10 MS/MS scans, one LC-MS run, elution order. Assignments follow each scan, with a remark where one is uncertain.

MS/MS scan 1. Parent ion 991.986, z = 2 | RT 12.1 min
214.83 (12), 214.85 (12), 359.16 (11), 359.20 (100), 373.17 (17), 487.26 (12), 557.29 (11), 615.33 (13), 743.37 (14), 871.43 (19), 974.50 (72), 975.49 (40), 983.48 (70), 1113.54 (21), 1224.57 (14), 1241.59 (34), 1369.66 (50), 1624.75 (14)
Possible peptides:
#1 KEDQLQQQNQQQQPSR - 99%
Elemental formula: C79H131N29O31; Calculated monoisotopic mass: 1981.9566 Da; Matched intensity: 70%; Cleavages seen: 9 of 15; Residues the ladder does not order: K1-D3, Q4-L5, Q8-N9, P14-R16
Ions assigned:
ion	m/z
y3	359.20
b3	373.17
y4	487.26
y5	615.33
y6	743.37
y7	871.43
parent-NH3^2	983.48
y9	1113.54
y10-NH3	1224.57
y10	1241.59
y11	1369.66
b13	1624.75

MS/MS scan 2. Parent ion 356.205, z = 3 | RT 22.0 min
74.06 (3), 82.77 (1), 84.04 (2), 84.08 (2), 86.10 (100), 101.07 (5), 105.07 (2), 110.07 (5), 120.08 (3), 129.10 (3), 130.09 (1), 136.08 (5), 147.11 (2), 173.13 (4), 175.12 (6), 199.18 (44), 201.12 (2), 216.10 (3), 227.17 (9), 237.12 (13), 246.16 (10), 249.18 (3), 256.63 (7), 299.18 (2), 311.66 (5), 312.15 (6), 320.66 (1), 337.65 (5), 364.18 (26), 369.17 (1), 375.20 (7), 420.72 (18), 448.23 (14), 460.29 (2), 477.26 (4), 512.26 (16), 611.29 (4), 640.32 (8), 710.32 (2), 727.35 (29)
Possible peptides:
#1 LLISQHEAR - 99%
Elemental formula: C46H79N15O14; Calculated monoisotopic mass: 1065.5931 Da; Matched intensity: 83%; Cleavages seen: 8 of 8; Residues the ladder does not order: none
Ions assigned:
ion	m/z
E-H2O immonium	84.04
L/I immonium	86.10
Q immonium	101.07
H immonium	110.07
internal IS-CO	173.13
y1	175.12
a2	199.18
internal IS	201.12
internal SQ	216.10
b2	227.17
y2	246.16
y4^2	256.63
y5-H2O^2	311.66
y5-NH3^2	312.15
y5^2	320.66
y6^2	364.18
y3	375.20
y7^2	420.72
y8^2	477.26
y4	512.26
y5	640.32
y6-NH3	710.32
y6	727.35

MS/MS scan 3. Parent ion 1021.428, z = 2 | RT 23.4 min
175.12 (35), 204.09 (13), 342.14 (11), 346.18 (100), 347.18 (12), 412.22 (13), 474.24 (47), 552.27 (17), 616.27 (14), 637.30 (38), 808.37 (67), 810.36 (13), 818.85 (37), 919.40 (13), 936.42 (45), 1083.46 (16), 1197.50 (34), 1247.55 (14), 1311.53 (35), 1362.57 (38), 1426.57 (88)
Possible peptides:
#1 GM(+15.99)SGGPIDNNM(+15.99)QGNYQGNR - 99%
Elemental formula: C79H124N28O32S2; Calculated monoisotopic mass: 2040.8378 Da; Matched intensity: 95%; Cleavages seen: 12 of 18; Residues the ladder does not order: G1-M2, S3-G5, P6-I7, G13-N14, G17-N18
Ions assigned:
ion	m/z
y1	175.12
b5-CH4SO	342.14
y3	346.18
y4	474.24
b7-CH4SO	552.27
b7	616.27
y5	637.30
y7	808.37
y14-NH3^2	810.36
y14^2	818.85
y17^2	919.40
y8	936.42
y9	1083.46
y10	1197.50
y11-CH4SO	1247.55
y11	1311.53
y12-CH4SO	1362.57
y12	1426.57

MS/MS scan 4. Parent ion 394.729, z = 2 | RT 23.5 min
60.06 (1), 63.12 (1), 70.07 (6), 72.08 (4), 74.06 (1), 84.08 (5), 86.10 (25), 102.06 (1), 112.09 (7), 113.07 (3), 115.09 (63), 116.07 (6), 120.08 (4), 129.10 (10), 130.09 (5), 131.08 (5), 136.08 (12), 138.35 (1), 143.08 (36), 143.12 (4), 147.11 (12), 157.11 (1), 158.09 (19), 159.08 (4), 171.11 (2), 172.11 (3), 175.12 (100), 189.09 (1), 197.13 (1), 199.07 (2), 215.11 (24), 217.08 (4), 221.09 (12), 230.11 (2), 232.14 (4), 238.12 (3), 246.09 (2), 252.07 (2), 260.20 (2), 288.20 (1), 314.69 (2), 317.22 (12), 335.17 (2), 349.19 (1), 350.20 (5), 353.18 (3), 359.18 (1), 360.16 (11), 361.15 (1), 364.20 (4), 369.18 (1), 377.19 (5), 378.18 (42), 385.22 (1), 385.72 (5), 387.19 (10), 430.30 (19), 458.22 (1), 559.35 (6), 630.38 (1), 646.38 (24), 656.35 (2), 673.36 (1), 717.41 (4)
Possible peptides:
#1 AASEIGIK - 99%
Elemental formula: C34H61N9O12; Calculated monoisotopic mass: 787.4440 Da; Matched intensity: 44%; Cleavages seen: 7 of 7; Residues the ladder does not order: none
Ions assigned:
ion	m/z
K-NH3 immonium	84.08
L/I immonium	86.10
E immonium	102.06
a2	115.09
y1-H2O	129.10
y1-NH3	130.09
b2	143.08
y1	147.11
b3	230.11
y2	260.20
y6-H2O^2	314.69
y3	317.22
y7-H2O^2	350.20
parent-H2O^2	385.72
internal SEIG	387.19
y4	430.30
y5	559.35
y6	646.38
y7	717.41

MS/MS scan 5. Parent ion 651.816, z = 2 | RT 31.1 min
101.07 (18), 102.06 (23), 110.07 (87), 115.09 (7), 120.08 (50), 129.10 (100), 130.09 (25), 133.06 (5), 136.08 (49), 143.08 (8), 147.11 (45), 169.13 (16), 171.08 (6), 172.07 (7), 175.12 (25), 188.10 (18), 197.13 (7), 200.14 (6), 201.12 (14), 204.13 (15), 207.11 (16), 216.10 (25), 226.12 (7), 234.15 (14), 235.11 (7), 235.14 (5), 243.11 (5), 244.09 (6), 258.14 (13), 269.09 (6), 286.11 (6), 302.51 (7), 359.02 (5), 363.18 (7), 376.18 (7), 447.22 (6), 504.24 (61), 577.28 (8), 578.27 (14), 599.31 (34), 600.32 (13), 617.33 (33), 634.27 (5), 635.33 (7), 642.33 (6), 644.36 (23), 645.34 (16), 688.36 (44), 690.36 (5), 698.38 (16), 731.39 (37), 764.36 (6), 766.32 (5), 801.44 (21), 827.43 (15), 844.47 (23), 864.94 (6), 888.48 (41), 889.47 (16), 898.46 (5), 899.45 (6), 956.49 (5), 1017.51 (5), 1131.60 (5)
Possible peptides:
#1 GNNESLAIGAGDGK - 99%
Elemental formula: C52H87N17O22; Calculated monoisotopic mass: 1301.6212 Da; Matched intensity: 42%; Cleavages seen: 11 of 13; Residues the ladder does not order: G1-N2, G11-D12
Ions assigned:
ion	m/z
E immonium	102.06
y1-H2O	129.10
y1-NH3	130.09
y1	147.11
b2	172.07
y2	204.13
internal AGD	244.09
b3-NH3	269.09
b3	286.11
y4	376.18
y5	447.22
y6	504.24
y7-H2O	599.31
y7	617.33
y8	688.36
y9	801.44
y10	888.48
y11	1017.51
Looks chimeric with: NTNQLSPAIESK (2+, m/z 651.34): b2 216.10, y2 234.15, y3 363.18, y6 644.36, y7 731.39, y8 844.47

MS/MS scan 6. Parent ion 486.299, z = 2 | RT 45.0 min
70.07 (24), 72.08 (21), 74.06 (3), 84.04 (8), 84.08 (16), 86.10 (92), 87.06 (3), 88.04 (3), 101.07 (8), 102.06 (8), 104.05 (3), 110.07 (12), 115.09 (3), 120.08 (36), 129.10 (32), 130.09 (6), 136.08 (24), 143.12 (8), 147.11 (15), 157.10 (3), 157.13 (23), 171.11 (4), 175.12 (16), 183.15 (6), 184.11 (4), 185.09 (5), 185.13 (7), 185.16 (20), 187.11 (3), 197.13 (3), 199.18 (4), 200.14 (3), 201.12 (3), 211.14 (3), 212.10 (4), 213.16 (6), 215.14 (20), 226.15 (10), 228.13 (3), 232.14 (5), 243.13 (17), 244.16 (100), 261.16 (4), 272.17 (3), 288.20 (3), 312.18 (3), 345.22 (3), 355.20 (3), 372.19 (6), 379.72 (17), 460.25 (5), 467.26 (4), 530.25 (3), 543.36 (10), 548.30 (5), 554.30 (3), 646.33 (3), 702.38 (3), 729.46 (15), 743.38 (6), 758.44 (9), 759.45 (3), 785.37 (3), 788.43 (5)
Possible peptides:
#1 LESVAVVVR - 50%
#2 something else - 50%
Ions assigned:
ion	m/z
V immonium	72.08
E-H2O immonium	84.04
L/I immonium	86.10
E immonium	102.06
y1	175.12
a2	215.14
b2	243.13
y5	543.36
y7	729.46

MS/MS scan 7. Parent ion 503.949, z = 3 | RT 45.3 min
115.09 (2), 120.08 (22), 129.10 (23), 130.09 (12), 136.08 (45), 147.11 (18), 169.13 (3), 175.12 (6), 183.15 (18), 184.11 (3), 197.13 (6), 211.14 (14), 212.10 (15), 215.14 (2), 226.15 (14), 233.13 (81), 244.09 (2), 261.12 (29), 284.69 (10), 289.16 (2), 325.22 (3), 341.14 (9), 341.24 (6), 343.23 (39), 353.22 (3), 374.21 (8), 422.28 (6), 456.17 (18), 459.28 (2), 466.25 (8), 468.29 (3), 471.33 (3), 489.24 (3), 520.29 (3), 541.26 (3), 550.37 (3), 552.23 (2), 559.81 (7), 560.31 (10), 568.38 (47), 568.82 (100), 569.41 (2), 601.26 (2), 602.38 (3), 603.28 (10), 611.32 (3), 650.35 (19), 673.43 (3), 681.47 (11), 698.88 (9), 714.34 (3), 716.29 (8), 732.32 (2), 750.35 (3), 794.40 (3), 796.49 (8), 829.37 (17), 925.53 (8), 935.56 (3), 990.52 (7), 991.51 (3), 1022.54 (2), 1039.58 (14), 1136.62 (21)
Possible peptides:
#1 IPYPNEDLPKPVK - 99%
Elemental formula: C71H112N16O20; Calculated monoisotopic mass: 1508.8239 Da; Matched intensity: 88%; Cleavages seen: 11 of 12; Residues the ladder does not order: P11-V12
Ions assigned:
ion	m/z
y1-H2O	129.10
y1-NH3	130.09
Y immonium	136.08
y1	147.11
internal PV-CO	169.13
a2	183.15
internal PN-CO	184.11
internal PV	197.13
b2	211.14
internal PN	212.10
internal PK	226.15
internal PY-CO	233.13
internal NE	244.09
internal PY	261.12
y5^2	284.69
y3-H2O	325.22
internal PNE	341.14
y6^2	341.24
y3	343.23
b3	374.21
internal PKPV	422.28
internal PNED	456.17
y12^3	466.25
y4	471.33
y9^2	520.29
y10-H2O^2	559.81
y10-NH3^2	560.31
y5	568.38
y10^2	568.82
internal PYPNE	601.26
y11^2	650.35
y6	681.47
y12^2	698.88
b6	714.34
internal PYPNED	716.29
y7	796.49
b7	829.37
y8	925.53
y9-NH3	1022.54
y9	1039.58
y10	1136.62

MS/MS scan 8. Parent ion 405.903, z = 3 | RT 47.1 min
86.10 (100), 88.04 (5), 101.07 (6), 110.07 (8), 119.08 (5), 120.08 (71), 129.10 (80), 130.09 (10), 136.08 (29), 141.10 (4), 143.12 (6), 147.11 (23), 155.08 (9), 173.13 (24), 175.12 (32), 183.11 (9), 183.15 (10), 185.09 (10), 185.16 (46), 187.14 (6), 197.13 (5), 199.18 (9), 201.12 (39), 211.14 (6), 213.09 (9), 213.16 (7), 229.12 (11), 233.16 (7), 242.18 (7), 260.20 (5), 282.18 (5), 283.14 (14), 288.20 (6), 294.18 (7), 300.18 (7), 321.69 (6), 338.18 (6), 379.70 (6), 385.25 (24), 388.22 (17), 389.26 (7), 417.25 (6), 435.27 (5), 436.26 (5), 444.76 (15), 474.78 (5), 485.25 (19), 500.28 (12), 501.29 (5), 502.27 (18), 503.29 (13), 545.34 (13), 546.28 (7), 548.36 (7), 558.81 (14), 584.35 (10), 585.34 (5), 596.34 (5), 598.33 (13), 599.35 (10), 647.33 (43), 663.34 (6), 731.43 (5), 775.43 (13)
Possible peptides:
#1 VIDLKTELER - 99%
Elemental formula: C53H94N14O18; Calculated monoisotopic mass: 1214.6871 Da; Matched intensity: 34%; Cleavages seen: 7 of 9; Residues the ladder does not order: T6-E7, L8-E9
Ions assigned:
ion	m/z
L/I immonium	86.10
D immonium	88.04
y1	175.12
a2	185.16
b2	213.16
y6-NH3^2	379.70
y6^2	388.22
y3	417.25
y7^2	444.76
y8^2	502.27
y9^2	558.81
y5	647.33
y6	775.43

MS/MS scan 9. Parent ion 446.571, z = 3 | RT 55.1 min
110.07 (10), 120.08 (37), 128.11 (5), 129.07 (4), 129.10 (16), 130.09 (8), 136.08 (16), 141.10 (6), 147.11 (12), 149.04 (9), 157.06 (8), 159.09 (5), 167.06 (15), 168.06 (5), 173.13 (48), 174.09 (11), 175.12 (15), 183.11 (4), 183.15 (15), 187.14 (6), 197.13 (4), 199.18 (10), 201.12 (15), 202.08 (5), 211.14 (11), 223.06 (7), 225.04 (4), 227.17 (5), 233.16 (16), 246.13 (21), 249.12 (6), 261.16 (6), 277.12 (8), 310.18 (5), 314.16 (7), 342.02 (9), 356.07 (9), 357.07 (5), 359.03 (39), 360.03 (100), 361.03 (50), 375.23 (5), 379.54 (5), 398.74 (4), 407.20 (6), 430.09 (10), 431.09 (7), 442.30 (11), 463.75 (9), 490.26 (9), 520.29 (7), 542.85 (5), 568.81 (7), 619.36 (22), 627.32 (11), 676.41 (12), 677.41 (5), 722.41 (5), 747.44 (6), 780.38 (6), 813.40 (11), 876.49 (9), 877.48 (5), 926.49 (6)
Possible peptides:
#1 NSPLLWHDLSR - 99%
Elemental formula: C60H92N18O17; Calculated monoisotopic mass: 1336.6888 Da; Matched intensity: 17%; Cleavages seen: 8 of 10; Residues the ladder does not order: N1-S2, L9-S10
Ions assigned:
ion	m/z
H immonium	110.07
W immonium	159.09
a2	174.09
y1	175.12
b2	202.08
y5^2	314.16
y3	375.23
y9^3	379.54
y6^2	407.20
y7^2	463.75
y4	490.26
y8^2	520.29
y9^2	568.81
y5	627.32
y6	813.40
y7	926.49

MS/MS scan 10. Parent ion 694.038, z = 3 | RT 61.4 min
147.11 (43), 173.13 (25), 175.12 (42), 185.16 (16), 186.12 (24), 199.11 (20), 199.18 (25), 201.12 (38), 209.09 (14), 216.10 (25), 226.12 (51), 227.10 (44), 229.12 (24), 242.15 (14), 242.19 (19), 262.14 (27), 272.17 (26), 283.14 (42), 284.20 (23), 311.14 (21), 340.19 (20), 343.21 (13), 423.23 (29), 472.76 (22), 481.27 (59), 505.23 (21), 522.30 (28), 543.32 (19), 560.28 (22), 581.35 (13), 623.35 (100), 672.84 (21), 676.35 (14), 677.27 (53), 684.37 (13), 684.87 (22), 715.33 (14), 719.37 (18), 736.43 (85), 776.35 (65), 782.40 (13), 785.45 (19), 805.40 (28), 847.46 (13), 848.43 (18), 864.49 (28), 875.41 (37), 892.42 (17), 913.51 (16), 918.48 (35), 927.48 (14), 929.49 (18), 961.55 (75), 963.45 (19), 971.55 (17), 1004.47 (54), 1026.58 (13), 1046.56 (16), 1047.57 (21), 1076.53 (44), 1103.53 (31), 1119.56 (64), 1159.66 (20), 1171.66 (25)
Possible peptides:
#1 KVGFKDSLEDPQLTVFTR - 90%
Elemental formula: C94H150N24O29; Calculated monoisotopic mass: 2079.1001 Da; Matched intensity: 34%; Cleavages seen: 7 of 17; Residues the ladder does not order: K1-D10, F16-T17
Ions assigned:
ion	m/z
y1	175.12
b5-NH3^2	272.17
y3	423.23
y8-NH3^2	472.76
y8^2	481.27
y4	522.30
b5-NH3	543.32
b10^2	560.28
y5	623.35
b12^2	672.84
y6	736.43
y7-NH3	847.46
y7	864.49
y8	961.55
b10	1119.56

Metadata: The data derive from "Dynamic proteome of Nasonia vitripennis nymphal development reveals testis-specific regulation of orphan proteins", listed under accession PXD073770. The analysed material came from Nasonia vitripennis. Proteomic profiling of heads, legs and testes of Nasonia vitripennis males across four successive pupal stages (white, red-eyed white, bicolor, black nymph), with a focus on testis differentiation. Each tissue and stage was sampled as three independent pools of 64 wasps. The sample was digested using trypsin. What were the spectra measured on? Q Exactive HF.